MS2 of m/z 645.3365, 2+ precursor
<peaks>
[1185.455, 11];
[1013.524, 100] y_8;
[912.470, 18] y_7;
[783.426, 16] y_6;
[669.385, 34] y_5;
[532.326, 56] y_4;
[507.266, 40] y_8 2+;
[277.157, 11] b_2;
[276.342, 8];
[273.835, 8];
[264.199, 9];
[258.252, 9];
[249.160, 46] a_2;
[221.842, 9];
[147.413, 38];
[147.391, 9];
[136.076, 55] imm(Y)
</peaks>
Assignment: YLTENHPFLR
Confidence: very strong, 99%
Mods: none; Backbone bonds with an ion: 5 of 9; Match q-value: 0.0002; Order not fixed by the main ion series: Y1-L2, P7-R10

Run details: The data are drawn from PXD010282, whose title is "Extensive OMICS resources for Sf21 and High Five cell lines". Species in the dataset: Spodoptera frugiperda and Trichoplusia ni. Conditions of this sample: strain: High Five; material: cells; extract: tryptic peptides, high pH reversed-phase prefractionated; method: MaxQuant Andromeda peak list, HCD FTMS. Cleavage enzyme: trypsin. Fragment peaks have been charge-reduced to 1+ wherever their charge could be determined.